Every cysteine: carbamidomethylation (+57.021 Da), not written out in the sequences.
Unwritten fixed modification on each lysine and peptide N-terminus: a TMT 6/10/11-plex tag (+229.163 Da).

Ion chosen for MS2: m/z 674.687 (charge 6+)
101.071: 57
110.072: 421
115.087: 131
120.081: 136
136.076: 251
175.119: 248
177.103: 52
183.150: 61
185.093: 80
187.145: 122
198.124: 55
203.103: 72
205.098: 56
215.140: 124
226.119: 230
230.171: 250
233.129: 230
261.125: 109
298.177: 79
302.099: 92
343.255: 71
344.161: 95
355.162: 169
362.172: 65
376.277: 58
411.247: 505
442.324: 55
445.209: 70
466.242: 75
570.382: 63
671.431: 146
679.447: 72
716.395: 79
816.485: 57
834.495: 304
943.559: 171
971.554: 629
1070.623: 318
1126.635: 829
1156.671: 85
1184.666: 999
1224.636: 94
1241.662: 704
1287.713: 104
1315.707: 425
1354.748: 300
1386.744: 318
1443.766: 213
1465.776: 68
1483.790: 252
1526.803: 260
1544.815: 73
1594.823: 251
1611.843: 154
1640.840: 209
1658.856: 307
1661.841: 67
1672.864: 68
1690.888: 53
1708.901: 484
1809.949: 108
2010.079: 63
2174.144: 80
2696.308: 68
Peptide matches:
1. IVQTYHVNMAGTNPYTTITPQEIN[+0.9840]GKWDHVR [99%]
Modified residues: deamidation on N24
Theoretical neutral mass: 4042.0777 Da
Explained intensity: 90%
Bonds covered: 22 of 30
Source protein: Alpha-actinin-1 (ACTN1, P12814)
Residues: 578-608
Species: Homo sapiens
Fragment ions: 175.119 -> y1 +R | 411.247 -> y3 +HV | 1126.635 -> y7 | 1241.662 -> y8 +N[+0.9840] | 1354.748 -> y9 +I | 1483.790 -> y10 +E | 1611.843 -> y11 +Q | 1708.901 -> y12 +P | 1809.949 -> y13 +T | 343.255 -> b1 +I | 442.324 -> b2 +V | 570.382 -> b3 +Q | 671.431 -> b4 +T | 834.495 -> b5 +Y | 971.554 -> b6 +H | 1070.623 -> b7 +V | 1184.666 -> b8 +N | 1315.707 -> b9 +M | 1386.744 -> b10 +A | 1443.766 -> b11 +G | 1544.815 -> b12 +T | 1658.856 -> b13 +N | 1224.636 -> y8-NH3 | 1465.776 -> y10-H2O | 1594.823 -> y11-NH3 | 1690.888 -> y12-H2O | 816.485 -> b5-H2O | 1526.803 -> b12-H2O | 1640.840 -> b13-H2O | 943.559 -> a6 | 1156.671 -> a8 | 1287.713 -> a9 | 185.093 -> TT-H2O internal | 187.145 -> TI-CO internal | 198.124 -> PQ-CO internal | 203.103 -> TT internal | 215.140 -> TI internal | 226.119 -> PQ internal | 233.129 -> PY-CO internal | 261.125 -> PY internal | 344.161 -> PYT-H2O internal | 355.162 -> PQE internal | 362.172 -> PYT internal | 716.395 -> N[+0.9840]GKW internal | 101.071 -> immonium Q | 110.072 -> immonium H | 136.076 -> immonium Y | 230.171 -> tag ion

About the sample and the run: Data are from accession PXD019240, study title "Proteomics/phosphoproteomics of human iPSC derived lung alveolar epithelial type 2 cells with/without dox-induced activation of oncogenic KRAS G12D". Source species: Homo sapiens. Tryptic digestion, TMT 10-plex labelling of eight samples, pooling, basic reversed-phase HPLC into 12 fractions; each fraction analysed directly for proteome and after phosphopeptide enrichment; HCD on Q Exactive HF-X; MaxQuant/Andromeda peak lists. The sample: strain: iPSC line with NKX2-1 GFP and SFTPC tdTomato reporters; material: iPSC-derived alveolar epithelial type 2 cells; genotype: doxycycline-inducible KRAS G12D in AAVS1; extract: whole proteome; tmt mix: doxycycline vs vehicle. Enzyme used for proteolysis: trypsin. Data were collected on Q Exactive HF-X. Charge deconvolution was applied to those fragments whose charge was readable.